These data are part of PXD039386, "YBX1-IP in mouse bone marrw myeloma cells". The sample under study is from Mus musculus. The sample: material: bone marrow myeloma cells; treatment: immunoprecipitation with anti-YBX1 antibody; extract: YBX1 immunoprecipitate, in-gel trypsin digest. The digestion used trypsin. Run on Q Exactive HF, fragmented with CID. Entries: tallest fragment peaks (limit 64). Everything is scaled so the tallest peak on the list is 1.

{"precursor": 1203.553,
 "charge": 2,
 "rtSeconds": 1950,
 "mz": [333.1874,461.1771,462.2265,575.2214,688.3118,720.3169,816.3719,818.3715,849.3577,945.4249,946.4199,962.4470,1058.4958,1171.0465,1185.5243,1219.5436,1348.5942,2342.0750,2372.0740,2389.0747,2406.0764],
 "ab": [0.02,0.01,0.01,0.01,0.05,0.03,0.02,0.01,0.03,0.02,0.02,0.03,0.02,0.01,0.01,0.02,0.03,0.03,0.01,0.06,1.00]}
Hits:
  [Carbamidomethyl]-M[Oxidation]QQNIQELEEQLEEEESAR: likely, 75%
Neutral mass: 2405.091 Da
Assignments: 333.1874: y3, 461.1771: b3, 462.2265: y4, 575.2214: b4, 688.3118: b5, 720.3169: y6, 816.3719: b6, 849.3577: y7, 945.4249: b7, 946.4199: b7 isotope, 962.4470: y8, 1058.4958: b8, 1219.5436: y10, 1348.5942: y11, 2406.0764: parent